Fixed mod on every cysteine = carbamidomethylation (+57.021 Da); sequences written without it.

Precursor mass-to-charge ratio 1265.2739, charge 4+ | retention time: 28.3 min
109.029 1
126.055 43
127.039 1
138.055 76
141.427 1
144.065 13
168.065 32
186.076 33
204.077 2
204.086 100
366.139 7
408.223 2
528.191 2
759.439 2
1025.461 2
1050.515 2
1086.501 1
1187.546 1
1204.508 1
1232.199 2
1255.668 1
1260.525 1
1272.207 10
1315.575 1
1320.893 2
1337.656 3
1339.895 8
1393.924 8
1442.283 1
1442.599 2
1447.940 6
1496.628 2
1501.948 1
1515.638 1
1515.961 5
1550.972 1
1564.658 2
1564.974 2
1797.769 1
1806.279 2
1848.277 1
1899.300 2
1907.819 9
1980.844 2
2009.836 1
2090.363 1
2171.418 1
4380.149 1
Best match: no reliable match
Neutral mass: 5057.066 Da

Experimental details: The sample was sourced from Homo sapiens. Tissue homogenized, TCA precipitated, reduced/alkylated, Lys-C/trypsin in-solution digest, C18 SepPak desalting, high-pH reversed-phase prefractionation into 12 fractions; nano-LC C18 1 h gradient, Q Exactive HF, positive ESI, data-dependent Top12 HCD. The sample: material: right atrium biopsy; clinical group: mitral valve regurgitation; fraction: 10. For digestion, trypsin was used. The method of fragmentation was HCD.